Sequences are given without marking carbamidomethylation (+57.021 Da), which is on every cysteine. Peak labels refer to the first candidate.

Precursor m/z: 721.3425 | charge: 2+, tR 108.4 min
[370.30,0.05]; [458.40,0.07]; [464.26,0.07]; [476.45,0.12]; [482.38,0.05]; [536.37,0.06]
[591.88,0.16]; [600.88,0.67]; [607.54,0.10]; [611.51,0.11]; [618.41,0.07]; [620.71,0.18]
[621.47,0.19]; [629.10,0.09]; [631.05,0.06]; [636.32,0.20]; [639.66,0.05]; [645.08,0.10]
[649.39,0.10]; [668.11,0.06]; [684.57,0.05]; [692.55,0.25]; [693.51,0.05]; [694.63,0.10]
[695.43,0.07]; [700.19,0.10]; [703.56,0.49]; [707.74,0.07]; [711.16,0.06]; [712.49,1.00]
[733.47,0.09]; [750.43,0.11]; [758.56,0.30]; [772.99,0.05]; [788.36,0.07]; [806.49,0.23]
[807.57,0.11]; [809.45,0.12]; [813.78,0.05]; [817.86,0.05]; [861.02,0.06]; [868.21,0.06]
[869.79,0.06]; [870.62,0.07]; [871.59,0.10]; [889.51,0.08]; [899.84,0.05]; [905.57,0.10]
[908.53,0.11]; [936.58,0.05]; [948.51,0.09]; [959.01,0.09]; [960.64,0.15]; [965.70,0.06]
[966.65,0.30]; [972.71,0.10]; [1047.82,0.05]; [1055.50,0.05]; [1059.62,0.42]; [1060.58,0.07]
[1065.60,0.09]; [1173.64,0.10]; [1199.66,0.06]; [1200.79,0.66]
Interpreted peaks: y4 = 482.38 | y6 = 692.55 | y7 = 806.49 | y8 = 966.65 | y9 = 1065.60 | b5 = 476.45 | b6 = 636.32 | b7 = 750.43 | b9 = 960.64 | b10 = 1059.62 | b11 = 1173.64 | y4-H2O = 464.26 | y7-H2O = 788.36 | y8-H2O = 948.51 | b5-H2O = 458.40 | b6-H2O = 618.41 | b7-NH3 = 733.47 | parent-H2O^2+ = 712.49 | y6 isotope = 693.51 | y7 isotope = 807.57 | b10 isotope = 1060.58
Likeliest peptide: GFTAVCNPLVNSY [99%]
Elemental formula: C64H96N16O20S; Theoretical neutral mass: 1440.6708 Da; Mass error: -0.2 ppm; Intensity explained: 41%; Bonds covered: 7 of 12; Observed mass: 1440.670 Da; Order not fixed by the main ion series: G1-A4, P8-L9, S12-Y13

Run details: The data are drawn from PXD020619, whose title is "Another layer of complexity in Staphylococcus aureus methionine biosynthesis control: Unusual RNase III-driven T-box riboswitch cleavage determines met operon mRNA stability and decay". The specimen is from Staphylococcus aureus subsp. aureus str. Newman. Proteins were cut into peptides with trypsin. Note that fragmentation was by CID. Fragment masses are of low resolution, good to about 0.5 m/z.